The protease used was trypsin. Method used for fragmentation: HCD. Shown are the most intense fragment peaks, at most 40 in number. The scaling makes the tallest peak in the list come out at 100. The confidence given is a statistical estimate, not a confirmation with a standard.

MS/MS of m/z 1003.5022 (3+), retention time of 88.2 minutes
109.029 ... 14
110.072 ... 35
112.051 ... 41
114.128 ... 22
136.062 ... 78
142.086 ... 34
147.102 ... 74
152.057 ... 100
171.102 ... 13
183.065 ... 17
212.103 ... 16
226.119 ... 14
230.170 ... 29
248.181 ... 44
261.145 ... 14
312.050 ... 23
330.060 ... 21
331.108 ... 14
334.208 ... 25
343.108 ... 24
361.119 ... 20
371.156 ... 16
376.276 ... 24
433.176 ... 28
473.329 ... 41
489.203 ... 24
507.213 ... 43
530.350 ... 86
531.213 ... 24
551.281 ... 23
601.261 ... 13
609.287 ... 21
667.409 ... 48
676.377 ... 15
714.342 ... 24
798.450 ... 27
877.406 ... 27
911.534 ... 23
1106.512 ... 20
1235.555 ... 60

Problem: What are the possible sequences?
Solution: (tmt)-Y(ph)QLYTGAEPTTSEFTVLMHGPK(tmt) (confidence 0.98)

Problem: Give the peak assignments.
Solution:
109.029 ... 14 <unknown>
110.072 ... 35 <immonium H>
112.051 ... 41 <unknown>
114.128 ... 22 <unknown>
136.062 ... 78 <unknown>
142.086 ... 34 <unknown>
147.102 ... 74 <unknown>
152.057 ... 100 <unknown>
171.102 ... 13 <unknown>
183.065 ... 17 <unknown>
212.103 ... 16 <unknown>
226.119 ... 14 <unknown>
230.170 ... 29 <whole tag>
248.181 ... 44 <unknown>
261.145 ... 14 <unknown>
312.050 ... 23 <unknown>
330.060 ... 21 <unknown>
331.108 ... 14 <unknown>
334.208 ... 25 <y4(2+)>
343.108 ... 24 <unknown>
361.119 ... 20 <unknown>
371.156 ... 16 <unknown>
376.276 ... 24 <y1>
433.176 ... 28 <unknown>
473.329 ... 41 <y2>
489.203 ... 24 <unknown>
507.213 ... 43 <unknown>
530.350 ... 86 <y3>
531.213 ... 24 <unknown>
551.281 ... 23 <unknown>
601.261 ... 13 <b2>
609.287 ... 21 <unknown>
667.409 ... 48 <y4>
676.377 ... 15 <unknown>
714.342 ... 24 <b3>
798.450 ... 27 <y5>
877.406 ... 27 <b4>
911.534 ... 23 <y6>
1106.512 ... 20 <b7>
1235.555 ... 60 <b8>

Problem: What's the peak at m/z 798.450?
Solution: The ion at m/z 798.450 is y5, corresponding to the last 5 residues (MHGPK), charge 1+.